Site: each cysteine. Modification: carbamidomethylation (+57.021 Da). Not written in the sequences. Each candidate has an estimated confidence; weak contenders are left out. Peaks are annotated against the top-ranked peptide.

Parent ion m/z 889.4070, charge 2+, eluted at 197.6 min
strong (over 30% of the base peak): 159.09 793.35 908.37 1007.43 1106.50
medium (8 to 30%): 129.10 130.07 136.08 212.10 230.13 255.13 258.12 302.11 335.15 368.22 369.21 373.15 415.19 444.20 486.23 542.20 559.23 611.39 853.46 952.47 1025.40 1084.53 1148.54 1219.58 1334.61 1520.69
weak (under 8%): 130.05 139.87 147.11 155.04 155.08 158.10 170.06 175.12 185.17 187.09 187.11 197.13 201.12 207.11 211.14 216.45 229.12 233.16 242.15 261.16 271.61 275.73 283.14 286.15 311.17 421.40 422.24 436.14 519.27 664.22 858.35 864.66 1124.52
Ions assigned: 175.12 y_1, 335.15 y_2, 519.27 y_4, 793.35 y_6, 908.37 y_7, 1007.43 y_8, 1106.50 y_9, 1219.58 y_10, 1334.61 y_11, 1520.69 y_12, 258.12 b_2, 444.20 b_3, 559.23 b_4, 230.13 a_2, 201.12 internal-DI-CO, 229.12 internal-DI, 302.11 internal-WD, 373.15 internal-AWD, 415.19 internal-WDI, 486.23 internal-AWDI, 159.09 immonium W
Possible identities:
  WAWDIVVDNCAICR (confidence 99%)
Modifications: only the fixed ones; Formula: C78H116N22O22S2; Monoisotopic mass: 1776.8076 Da; Mass error: -4.6 ppm; Explained intensity: 63%; Residues whose order the peaks leave open: W1-A2, N9-C10, A11-I12

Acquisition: The analysed material came from Homo sapiens. Fragmentation method: HCD.